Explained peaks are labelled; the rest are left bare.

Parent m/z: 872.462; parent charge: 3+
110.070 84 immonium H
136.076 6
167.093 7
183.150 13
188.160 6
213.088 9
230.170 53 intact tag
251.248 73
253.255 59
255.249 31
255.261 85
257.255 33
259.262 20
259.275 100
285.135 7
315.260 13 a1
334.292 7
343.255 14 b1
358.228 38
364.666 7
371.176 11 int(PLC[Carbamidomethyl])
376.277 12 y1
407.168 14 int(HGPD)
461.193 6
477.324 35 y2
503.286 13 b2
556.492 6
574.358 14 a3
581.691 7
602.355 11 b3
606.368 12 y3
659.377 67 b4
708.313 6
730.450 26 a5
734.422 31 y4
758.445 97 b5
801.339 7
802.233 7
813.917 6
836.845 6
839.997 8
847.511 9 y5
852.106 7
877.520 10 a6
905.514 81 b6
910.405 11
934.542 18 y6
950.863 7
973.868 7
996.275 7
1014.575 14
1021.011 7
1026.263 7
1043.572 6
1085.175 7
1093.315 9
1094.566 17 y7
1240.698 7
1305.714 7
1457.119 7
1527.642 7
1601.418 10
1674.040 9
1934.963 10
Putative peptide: [TMT6plex]-LC[Carbamidomethyl]VGVFHGPDPLC[Carbamidomethyl]SIQETK[TMT6plex] (near certain, 99%)
Modifications: a TMT 6/10/11-plex tag on the N-terminus, carbamidomethylation on C2, carbamidomethylation on C13 and a TMT 6/10/11-plex tag on K19
Chemical formula: C110[13C]8H189N27[15N]2O33S2
Explained intensity: 48%
Cleavages seen: 13 of 18
From protein: Phosphatidylinositol-4,5-bisphosphate 3-kinase (MGAL_10B022355, A0A8B6BRR8)
Protein positions: 352-370
Observed mass: 2614.364 Da
Stretches of unproven order: H7-L12

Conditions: The sample was sourced from Mytilus galloprovincialis. Experimental condition: run type: fraction series; material: hemocytes; tmt mix: 5 control and 5 Vibrio splendidus infected pools; fraction: high pH fraction 6. The sample was digested using trypsin. The measurements were made on LTQ Orbitrap Elite.